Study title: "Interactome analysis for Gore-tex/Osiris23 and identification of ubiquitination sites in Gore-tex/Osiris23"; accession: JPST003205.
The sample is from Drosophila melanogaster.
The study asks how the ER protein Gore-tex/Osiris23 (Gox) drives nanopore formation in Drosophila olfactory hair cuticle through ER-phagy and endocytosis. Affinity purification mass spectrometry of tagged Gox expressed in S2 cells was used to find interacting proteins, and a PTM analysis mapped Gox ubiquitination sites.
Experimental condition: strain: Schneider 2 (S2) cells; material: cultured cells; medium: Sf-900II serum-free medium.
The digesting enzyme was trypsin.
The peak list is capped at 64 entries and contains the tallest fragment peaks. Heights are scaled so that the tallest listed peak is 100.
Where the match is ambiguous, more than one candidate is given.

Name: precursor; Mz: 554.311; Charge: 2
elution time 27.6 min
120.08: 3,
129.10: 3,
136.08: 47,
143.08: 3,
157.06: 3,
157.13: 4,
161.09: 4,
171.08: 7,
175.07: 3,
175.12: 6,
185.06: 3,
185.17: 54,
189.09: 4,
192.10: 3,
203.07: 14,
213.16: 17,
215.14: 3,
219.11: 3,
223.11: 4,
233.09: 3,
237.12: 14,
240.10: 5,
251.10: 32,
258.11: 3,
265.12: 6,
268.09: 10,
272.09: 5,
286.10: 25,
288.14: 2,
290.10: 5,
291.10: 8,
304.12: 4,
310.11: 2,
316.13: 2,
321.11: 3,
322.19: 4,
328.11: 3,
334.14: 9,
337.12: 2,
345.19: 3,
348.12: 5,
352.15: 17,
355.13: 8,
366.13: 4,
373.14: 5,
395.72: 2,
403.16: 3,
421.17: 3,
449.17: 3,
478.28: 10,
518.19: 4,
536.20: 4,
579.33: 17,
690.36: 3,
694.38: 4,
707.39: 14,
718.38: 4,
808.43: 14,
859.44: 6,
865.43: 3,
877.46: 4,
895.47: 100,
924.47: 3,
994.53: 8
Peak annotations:
175.12: y1 +R
322.19: y2 +F
478.28: y4 +GV
579.33: y5 +T
707.39: y6 +Q
808.43: y7 +T
895.47: y8 +S
994.53: y9 +V
213.16: b2 +LV
690.36: y6-NH3
345.19: y6-H2O 2+
395.72: y7-H2O 2+
877.46: y8-H2O
185.17: a2
161.09: internal ST-CO
171.08: internal ST-H2O
189.09: internal ST
120.08: imm. F
Interpretation: LVSTQTGVFR
Certainty: 99%
Also possible: none
Chemical formula: C49H82N14O15; Bonds covered: 8 of 9; From protein: Phosphatidylinositol-3-phosphatase SAC1 (Sac1, Q9W0I6); Taxon: Drosophila melanogaster; Precursor neutral mass: 1106.607 Da; Order not shown by the fragments: G7-V8